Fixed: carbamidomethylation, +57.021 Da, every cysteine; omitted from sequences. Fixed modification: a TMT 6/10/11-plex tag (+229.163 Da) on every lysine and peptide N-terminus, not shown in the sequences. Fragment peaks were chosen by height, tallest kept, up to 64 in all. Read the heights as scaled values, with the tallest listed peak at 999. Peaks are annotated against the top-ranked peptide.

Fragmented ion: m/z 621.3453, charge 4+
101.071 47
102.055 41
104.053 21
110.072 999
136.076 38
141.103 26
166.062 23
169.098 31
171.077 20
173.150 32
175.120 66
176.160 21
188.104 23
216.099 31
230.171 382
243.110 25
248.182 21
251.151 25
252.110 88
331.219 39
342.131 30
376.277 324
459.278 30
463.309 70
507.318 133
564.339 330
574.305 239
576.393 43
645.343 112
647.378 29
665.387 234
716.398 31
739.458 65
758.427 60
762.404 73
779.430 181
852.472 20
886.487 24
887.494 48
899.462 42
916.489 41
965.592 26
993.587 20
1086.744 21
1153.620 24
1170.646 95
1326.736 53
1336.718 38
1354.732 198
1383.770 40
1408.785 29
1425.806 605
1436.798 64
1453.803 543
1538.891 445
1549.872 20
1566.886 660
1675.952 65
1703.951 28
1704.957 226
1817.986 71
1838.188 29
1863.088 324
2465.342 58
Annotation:
y1 +K 376.277
y2 +M 507.318
y3 +G 564.339
y4 +T 665.387
y5 +N 779.430
y6 +H 916.489
b1 +T 331.219
b2 +Q 459.278
b3 +D 574.305
b4 +A 645.343
b5 +L 758.427
b6 +Q 886.487
b8 +QR 1170.646
b10 +PS 1354.732
b11 +V 1453.803
b12 +L 1566.886
b13 +H 1703.951
b13(2+) 852.472
b14 +N 1817.986
y4-18 647.378
y5-17 762.404
y6-17 899.462
b8-17 1153.620
b10-18 1336.718
b12-17 1549.872
a10 1326.736
a11 1425.806
a12 1538.891
a13 1675.952
internal-NT-28 188.104
internal-NT 216.099
internal-LH 251.151
internal-HN 252.110
Q immonium 101.071
M immonium 104.053
H immonium 110.072
cleaved tag 230.171
Ranking:
1. TQDALQQRPSVLHNTGMK 0.99
Mods: only the fixed ones
Calculated monoisotopic mass: 2481.3528 Da
Matched intensity: 81%
Bond coverage: 15 of 17
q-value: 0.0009
From protein: Nuclear receptor corepressor 2 (NCOR2, Q9Y618)
Location: 1864-1881
Protein's organism: Homo sapiens
Neutral mass: 2481.352 Da

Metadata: The sample material stems from Homo sapiens. Experimental condition: strain: iPSC line with NKX2-1 GFP and SFTPC tdTomato reporters; material: iPSC-derived alveolar epithelial type 2 cells; genotype: doxycycline-inducible KRAS G12D in AAVS1; extract: whole proteome; tmt mix: doxycycline vs vehicle. Peptides were generated by digestion with trypsin. The experiment used Q Exactive HF-X as its mass spectrometer. These are deconvoluted peaks, so an ion of higher charge, the precursor included, can appear at its 1+ m/z.